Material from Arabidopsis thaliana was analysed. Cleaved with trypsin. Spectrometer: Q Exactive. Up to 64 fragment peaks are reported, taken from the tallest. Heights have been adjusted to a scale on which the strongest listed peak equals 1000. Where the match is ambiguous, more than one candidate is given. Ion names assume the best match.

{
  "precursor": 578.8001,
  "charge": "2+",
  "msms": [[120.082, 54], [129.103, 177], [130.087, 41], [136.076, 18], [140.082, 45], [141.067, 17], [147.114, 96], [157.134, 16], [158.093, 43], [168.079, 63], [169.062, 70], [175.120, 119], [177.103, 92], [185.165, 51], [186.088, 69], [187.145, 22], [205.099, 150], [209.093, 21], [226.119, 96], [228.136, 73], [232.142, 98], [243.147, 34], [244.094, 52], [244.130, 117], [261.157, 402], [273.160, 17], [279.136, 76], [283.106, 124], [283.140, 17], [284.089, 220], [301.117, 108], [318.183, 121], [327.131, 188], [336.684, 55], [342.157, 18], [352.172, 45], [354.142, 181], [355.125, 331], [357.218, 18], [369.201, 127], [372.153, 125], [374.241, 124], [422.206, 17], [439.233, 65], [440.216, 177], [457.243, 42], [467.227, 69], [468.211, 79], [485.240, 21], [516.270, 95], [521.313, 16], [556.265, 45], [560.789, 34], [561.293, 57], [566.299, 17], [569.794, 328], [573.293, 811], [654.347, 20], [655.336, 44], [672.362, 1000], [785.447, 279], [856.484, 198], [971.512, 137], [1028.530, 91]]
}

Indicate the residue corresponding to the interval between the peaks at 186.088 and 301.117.
The residue mass of aspartate (D) is 115.027, which matches the gap of 115.029.

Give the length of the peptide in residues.
11 residues in total.

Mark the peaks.
175.120 = y1; 232.142 = y2; 369.201 = y3; 516.270 = y4; 573.293 = y5; 672.362 = y6; 336.684 = y6(2+); 785.447 = y7; 856.484 = y8; 971.512 = y9; 1028.530 = y10; 186.088 = b2; 301.117 = b3; 372.153 = b4; 485.240 = b5; 352.172 = y3-NH3; 556.265 = y5-NH3; 655.336 = y6-NH3; 168.079 = b2-H2O; 169.062 = b2-NH3; 283.106 = b3-H2O; 284.089 = b3-NH3; 354.142 = b4-H2O; 355.125 = b4-NH3; 467.227 = b5-H2O; 468.211 = b5-NH3; 566.299 = b6-H2O; 158.093 = a2; 457.243 = a5; 569.794 = precursor-H2O(2+); 177.103 = int. GF-CO; 205.099 = int. GF; 244.094 = int. GDA; 342.157 = int. GFH; 120.082 = imm(F)

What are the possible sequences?
  QGDAIVGFHGR: 0.99

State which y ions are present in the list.
y1, y2, y3, y4, y5, y6, y7, y8, y9 and y10.

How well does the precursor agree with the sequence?
The deviation from the calculated m/z of 578.7965 is +6.2 ppm.

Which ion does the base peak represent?
What appears at m/z 672.362 is y6, namely the last 6 residues (VGFHGR), charge 1+.